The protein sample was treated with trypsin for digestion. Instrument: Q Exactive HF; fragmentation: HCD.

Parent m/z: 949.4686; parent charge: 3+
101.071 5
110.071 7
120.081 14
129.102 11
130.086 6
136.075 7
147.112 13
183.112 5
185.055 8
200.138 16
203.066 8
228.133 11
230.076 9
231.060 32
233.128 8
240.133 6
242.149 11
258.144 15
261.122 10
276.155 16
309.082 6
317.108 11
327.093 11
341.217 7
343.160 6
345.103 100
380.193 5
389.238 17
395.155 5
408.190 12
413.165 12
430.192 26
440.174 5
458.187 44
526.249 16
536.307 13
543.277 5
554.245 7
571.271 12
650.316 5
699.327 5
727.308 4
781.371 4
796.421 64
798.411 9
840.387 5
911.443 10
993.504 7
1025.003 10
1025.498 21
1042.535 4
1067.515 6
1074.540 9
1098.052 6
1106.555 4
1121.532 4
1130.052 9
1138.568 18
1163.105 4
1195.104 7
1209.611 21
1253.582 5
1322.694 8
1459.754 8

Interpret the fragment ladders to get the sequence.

In neutral form, the 3+ precursor at m/z 949.4686 has a mass of 2845.384 Da.

Here is the y series, read from the C-terminus and starting from water plus a proton (19.018):
y1 147.112: +128.094 = K
y2 276.155: +129.043 = E
y3 389.238: +113.083 = L/I
y4 536.307: +147.069 = F
y6 796.421: +260.114 = a mass that would fit L/I + M(+15.99), or P + Y
y7 911.443: +115.022 = D
y8 1025.498: +114.055 = N
y9 1138.568: +113.070 = L/I
y10 1209.611: +71.043 = A
y11 1322.694: +113.083 = L/I
y12 1459.754: +137.060 = H
Step from the final y ion to the whole peptide (MH+): 1386.64 = a stretch that the mass alone does not identify

b ladder from the N-terminus, baseline proton = 1.007:
b2 231.060: +230.053 = a gap consistent with D + D
b3 345.103: +114.043 = N
b4 458.187: +113.084 = L/I
b5 571.271: +113.084 = L/I
b6 699.327: +128.056 = Q

Given the precursor mass, the b ion at 699.327 and the y ion at 1459.754 break bonds that are 688.32 apart: a stretch that the mass alone does not identify

Putting the steps together: [230.053 Da]NLLQ[688.32 Da]HLALND[260.114 Da]FLEK. This is not a full sequence. L stands for leucine or isoleucine, which have the same mass.

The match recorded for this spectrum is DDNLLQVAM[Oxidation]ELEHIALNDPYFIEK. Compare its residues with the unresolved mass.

DD accounts for the 230.053 gap (calc. 230.054).
VAM[Oxidation]ELE accounts for the 688.32 gap (calc. 688.310).
PY accounts for the 260.114 gap (calc. 260.116).
Calculated mass 2845.384 Da; observed 2845.384 Da.

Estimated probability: 99%
Assigned peaks: immonium Q (101.071) | immonium H (110.071) | immonium F (120.081) | y1-18 (129.102) | y1-17 (130.086) | immonium Y (136.075) | y1 (147.112) | int NL-28 (200.138) | a2 (203.066) | int NL (228.133) | int DN (230.076) | b2 (231.060) | int PY-28 (233.128) | int LQ (242.149) | y2-18 (258.144) | int PY (261.122) | y2 (276.155) | a3 (317.108) | b3-18 (327.093) | int NLL (341.217) | int DNL (343.160) | b3 (345.103) | int LEH (380.193) | y3 (389.238) | int PYF (408.190) | a4 (430.192) | b4-18 (440.174) | b4 (458.187) | y4 (536.307) | a5 (543.277) | b5-17 (554.245) | b5 (571.271) | int PYFIE (650.316) | b6 (699.327) | b7-17 (781.371) | y6 (796.421) | y7 (911.443) | y17^2 (1025.003) | y8 (1025.498) | y18-64^2 (1042.535) | y18^2 (1074.540) | y19-17^2 (1130.052) | y9 (1138.568) | y20-64^2 (1163.105) | y20^2 (1195.104) | y10 (1209.611) | y11 (1322.694) | y12 (1459.754)